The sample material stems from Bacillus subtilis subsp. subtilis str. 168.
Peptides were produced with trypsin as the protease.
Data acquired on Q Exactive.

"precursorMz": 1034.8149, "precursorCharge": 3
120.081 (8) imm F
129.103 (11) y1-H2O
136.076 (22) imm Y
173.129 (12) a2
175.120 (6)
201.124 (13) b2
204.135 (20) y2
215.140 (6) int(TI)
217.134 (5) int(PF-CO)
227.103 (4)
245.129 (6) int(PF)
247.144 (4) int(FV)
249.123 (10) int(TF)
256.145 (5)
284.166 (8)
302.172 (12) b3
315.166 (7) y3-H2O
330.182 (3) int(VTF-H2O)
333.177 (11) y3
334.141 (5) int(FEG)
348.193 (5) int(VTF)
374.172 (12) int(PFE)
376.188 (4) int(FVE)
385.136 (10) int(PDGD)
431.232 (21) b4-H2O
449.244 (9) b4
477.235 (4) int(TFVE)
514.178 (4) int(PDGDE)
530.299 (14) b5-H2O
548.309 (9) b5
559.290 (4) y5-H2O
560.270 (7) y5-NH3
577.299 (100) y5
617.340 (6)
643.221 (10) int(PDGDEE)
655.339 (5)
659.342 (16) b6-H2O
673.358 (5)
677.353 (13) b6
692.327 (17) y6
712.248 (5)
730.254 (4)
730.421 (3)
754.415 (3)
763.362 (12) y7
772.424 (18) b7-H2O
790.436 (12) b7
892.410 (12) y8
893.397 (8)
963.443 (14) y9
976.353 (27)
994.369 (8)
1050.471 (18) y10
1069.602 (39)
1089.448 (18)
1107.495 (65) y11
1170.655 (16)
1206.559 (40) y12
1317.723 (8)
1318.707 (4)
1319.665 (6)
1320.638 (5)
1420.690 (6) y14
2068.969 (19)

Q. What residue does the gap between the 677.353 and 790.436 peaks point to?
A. A difference of 113.083 is observed; it matches leucine or isoleucine (L/I), residue mass 113.084.

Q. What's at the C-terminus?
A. Lysine, i.e. K.

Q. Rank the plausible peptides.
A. TVTFVELPDGDEESYTIVGSAEADPFEGK
Match confidence: very strong
Lower-ranked matches: none found